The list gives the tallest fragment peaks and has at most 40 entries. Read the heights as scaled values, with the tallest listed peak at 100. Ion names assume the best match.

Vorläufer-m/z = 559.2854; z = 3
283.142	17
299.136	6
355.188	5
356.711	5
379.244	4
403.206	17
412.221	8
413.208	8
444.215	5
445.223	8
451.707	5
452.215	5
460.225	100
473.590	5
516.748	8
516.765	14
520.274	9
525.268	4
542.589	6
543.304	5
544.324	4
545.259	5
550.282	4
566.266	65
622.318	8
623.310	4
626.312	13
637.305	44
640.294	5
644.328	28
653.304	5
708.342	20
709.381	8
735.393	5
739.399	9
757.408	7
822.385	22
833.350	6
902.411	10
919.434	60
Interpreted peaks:
  283.142 int PNA
  403.206 y3+
  451.707 y8-NH3++
  460.225 y8++
  516.765 y9++
  525.268 b5-H2O+
  566.266 y4+
  622.318 y11-H2O++
  626.312 b6-H2O+
  637.305 y5+
  644.328 b6+
  708.342 y6+
  739.399 b7-H2O+
  757.408 b7+
  822.385 y7+
  902.411 y8-NH3+
  919.434 y8+
Call: VDLSQTLPNAAYNNR
Certainty: 0.99
Error: +1.1 ppm
Bond coverage: 7 of 14
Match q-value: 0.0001
Protein match: Olfactomedin 4 (OLFM4, F1MVJ8)
Order not shown by the fragments: V1-T6, N13-R15

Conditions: The analysed material came from Bos taurus. The sample: material: feces; setting: rewilded free-ranging herd, forest and coastal foraging; extract: microbial cell protein, in-gel tryptic digest. Proteins were proteolysed with trypsin. MS instrument: timsTOF Pro.